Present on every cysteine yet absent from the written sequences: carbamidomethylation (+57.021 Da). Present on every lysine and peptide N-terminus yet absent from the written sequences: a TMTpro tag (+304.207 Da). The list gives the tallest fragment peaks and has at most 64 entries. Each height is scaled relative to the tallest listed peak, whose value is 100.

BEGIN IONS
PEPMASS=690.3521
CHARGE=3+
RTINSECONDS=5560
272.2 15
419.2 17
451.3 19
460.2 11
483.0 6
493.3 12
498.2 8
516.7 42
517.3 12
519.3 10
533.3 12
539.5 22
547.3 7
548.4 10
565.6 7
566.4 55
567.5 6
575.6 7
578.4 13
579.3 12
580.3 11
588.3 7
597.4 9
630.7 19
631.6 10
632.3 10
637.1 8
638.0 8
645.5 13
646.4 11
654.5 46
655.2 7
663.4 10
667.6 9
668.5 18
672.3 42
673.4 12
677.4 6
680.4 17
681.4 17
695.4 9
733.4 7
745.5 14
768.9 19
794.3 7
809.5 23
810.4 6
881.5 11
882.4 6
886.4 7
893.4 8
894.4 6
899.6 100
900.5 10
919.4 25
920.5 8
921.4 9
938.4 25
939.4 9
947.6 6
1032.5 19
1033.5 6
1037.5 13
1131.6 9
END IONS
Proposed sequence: NQWGEIVEEFNFPR (99%)
Molecular formula: C89[13C]7H138N22[15N]2O27
Calculated mass: 2068.0339 Da
Mass error: +0.3 ppm
Matched intensity: 45%
Backbone bonds with an ion: 8 of 13
From protein: AT-rich interactive domain-containing protein 2 (ARID2, Q68CP9)
Protein's organism: Homo sapiens
Order taken from the database: N1-Q2, G4-E5, N11-F12, P13-R14
Identified fragments: y(2) 272.2 | y(3) or b(1) 419.2 | b(6)++ 516.7 | a(2) or y(8)++ 519.3 | y(4) 533.3 | b(2) 547.3 | b(7)++ 566.4 | y(5) 680.4 | b(9)++ 695.4 | b(3) 733.4 | b(10)++ 768.9 | b(12)++ 899.6 | b(5) 919.4 | b(5) iso1 920.5 | y(7)-NH3 921.4 | y(7) 938.4 | y(7) iso1 939.4 | b(6) 1032.5 | b(6) iso1 1033.5 | y(8) 1037.5 | b(7) 1131.6

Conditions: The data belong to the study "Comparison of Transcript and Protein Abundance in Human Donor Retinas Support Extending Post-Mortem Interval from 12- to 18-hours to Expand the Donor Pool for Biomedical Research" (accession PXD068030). The origin of the sample is Homo sapiens. Sample conditions: material: retina (macular punch inferior to fovea); mixed in multiplex: post-mortem interval 12 h and 18 h, 7 donors; fraction: high pH fraction 25% acetonitrile. Digestion was done with trypsin. Spectra were recorded on Orbitrap Eclipse using CID fragmentation. The fragment scans are low resolution (about ±0.5 m/z).